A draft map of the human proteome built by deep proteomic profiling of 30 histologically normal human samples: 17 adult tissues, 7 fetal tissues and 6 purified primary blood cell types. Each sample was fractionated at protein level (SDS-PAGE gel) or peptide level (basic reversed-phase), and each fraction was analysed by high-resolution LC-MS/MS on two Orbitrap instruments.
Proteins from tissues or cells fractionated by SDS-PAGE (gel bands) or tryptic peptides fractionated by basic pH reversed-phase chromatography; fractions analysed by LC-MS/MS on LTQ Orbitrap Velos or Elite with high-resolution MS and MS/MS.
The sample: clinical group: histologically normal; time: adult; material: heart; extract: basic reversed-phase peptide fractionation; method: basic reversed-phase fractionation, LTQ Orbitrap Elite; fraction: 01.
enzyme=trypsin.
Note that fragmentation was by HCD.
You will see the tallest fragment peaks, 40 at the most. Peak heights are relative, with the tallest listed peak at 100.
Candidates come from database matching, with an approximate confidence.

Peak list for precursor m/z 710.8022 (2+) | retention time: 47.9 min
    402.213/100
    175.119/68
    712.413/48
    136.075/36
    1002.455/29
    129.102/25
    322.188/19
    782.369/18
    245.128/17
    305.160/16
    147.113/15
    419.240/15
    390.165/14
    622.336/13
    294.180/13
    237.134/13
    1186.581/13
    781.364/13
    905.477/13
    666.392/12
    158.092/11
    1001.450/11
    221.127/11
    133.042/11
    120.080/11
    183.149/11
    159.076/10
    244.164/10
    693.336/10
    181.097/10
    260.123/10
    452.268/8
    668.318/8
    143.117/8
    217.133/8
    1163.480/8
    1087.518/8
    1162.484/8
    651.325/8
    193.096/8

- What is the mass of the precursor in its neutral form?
  Take the m/z, subtract 1.00728, multiply what remains by 2, and you get 1419.590 Da.

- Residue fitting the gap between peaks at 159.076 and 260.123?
  Here the gap is 101.047, a match for threonine (T) with its residue mass of 101.048.

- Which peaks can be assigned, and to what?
  y1 +R (175.119), y2 +F (322.188), y6 (781.364), y8 +GY (1001.450), b2 +TG (159.076), b3 +T (260.123), y1-NH3 (158.092), y2-NH3 (305.160), imm. F (120.080), imm. C(cam) (133.042), imm. Y (136.075)

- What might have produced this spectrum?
  TGTC(+57.02)GYC(+57.02)GLQ(+0.98)FR (99%)

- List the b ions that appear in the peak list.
  b2 and b3.